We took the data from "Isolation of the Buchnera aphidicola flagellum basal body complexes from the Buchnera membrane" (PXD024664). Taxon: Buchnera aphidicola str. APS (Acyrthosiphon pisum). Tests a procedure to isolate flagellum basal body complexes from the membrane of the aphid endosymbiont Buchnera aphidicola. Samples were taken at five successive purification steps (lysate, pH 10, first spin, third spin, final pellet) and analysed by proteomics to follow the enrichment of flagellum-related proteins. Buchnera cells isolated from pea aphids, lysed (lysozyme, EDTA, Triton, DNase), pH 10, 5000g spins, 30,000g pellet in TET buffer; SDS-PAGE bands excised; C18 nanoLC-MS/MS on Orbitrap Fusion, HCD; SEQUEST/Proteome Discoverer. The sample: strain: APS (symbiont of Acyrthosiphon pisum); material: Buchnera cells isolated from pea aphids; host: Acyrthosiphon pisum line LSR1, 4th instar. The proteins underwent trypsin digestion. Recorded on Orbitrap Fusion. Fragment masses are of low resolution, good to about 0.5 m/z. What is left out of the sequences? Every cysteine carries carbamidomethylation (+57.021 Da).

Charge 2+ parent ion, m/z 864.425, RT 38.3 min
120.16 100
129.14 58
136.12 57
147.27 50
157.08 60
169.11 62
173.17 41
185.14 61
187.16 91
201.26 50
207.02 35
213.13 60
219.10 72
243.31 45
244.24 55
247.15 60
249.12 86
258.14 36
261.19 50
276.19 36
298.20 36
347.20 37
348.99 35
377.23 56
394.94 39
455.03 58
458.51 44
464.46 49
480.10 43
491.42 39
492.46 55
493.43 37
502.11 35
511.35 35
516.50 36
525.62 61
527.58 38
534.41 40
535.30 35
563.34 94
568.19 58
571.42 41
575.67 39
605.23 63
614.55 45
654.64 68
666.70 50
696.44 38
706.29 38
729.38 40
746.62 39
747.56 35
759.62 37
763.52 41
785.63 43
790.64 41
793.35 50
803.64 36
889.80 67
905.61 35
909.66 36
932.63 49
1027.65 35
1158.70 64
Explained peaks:
147.27  y1 +K
276.19  y2 +E
377.23  y3 +T
563.34  y4 +W
790.64  y6 +NI
247.15  b2 +VF
129.14  y1-18
219.10  a2
120.16  imm. F
136.12  imm. Y
Likeliest peptide: VFNSNYNVNIWTEK - 99%
Modifications: none
Formula: C79H114N20O24
Calculated mass: 1726.8315 Da
Explained intensity: 20%
Cleavages seen: 6 of 13
Source protein: Tyrosine--tRNA ligase (tyrS, P57221)
Residues the ladder does not order: V1-F2, N3-V8, N9-I10